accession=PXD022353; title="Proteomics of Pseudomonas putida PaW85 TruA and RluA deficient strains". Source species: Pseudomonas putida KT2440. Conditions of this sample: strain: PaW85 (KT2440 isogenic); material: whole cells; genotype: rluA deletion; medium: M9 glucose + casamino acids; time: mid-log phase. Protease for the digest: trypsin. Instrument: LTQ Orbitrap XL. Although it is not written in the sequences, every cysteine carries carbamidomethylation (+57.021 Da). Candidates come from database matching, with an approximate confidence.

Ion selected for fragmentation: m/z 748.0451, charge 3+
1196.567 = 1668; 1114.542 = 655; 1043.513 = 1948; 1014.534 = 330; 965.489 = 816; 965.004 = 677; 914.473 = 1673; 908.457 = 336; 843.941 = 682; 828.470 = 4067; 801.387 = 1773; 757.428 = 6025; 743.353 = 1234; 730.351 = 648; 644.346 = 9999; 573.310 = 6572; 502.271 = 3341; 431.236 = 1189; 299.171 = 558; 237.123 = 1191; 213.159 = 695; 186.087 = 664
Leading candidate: TYSVHAAALEADGQALAAAQQR, probability 99%
PTMs: none
Theoretical neutral mass: 2241.1138 Da
Precursor error: -0.2 ppm
Bonds covered: 11 of 21
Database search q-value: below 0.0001
Protein match: Lipoprotein (PP_1325, Q88N87)
Species: Pseudomonas putida
Observed mass: 2241.113 Da
Fragment ions:
| m/z | ion |
|---|---|
| 186.09 | internal GQ |
| 237.12 | a2 |
| 431.24 | y3 |
| 502.27 | y4 |
| 573.31 | y5 |
| 644.35 | y6 |
| 730.35 | b7 |
| 743.35 | b15++ |
| 757.43 | y7 |
| 801.39 | b8 |
| 828.47 | y8 |
| 914.47 | b9 |
| 1043.51 | b10 |
| 1114.54 | b11 |